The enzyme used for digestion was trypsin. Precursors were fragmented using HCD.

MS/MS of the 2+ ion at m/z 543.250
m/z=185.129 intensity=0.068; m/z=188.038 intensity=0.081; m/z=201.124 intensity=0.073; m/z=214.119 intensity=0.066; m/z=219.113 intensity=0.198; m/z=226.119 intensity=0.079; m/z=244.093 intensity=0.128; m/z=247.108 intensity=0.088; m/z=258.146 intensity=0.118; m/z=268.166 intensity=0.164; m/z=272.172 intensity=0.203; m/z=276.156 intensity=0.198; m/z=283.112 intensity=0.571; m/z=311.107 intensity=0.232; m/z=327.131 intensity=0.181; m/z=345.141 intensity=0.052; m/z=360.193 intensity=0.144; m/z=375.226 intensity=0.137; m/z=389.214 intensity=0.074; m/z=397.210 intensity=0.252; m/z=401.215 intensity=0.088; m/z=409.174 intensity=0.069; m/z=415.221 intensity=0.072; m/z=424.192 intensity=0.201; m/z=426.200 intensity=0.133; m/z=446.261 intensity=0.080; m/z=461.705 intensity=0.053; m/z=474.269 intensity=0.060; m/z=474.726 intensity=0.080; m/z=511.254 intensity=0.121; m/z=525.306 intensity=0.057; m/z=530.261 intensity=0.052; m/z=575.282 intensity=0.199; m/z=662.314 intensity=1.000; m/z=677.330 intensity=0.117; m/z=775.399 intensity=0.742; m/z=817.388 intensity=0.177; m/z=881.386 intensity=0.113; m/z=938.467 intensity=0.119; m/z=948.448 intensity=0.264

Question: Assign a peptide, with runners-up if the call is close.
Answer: {"M[+15.9949]YLSGEVDR": 0.99}

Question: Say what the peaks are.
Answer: y3 at 389.214, y5 at 575.282, y6 at 662.314, y7 at 775.399, y8 at 938.467, b2 at 311.107, b3 at 424.192, b2-CH4SO at 247.108, b3-CH4SO at 360.193, a2 at 283.112, prec-CH4SO++ at 511.254, internal LS at 201.124, internal LSG at 258.146
Probably mixed in: GM[+15.9949]GM[+15.9949]FEEPR (2+, m/z 543.22): y2 at 272.172, y3 at 401.215, y4 at 530.261, y5 at 677.330, y7 at 881.386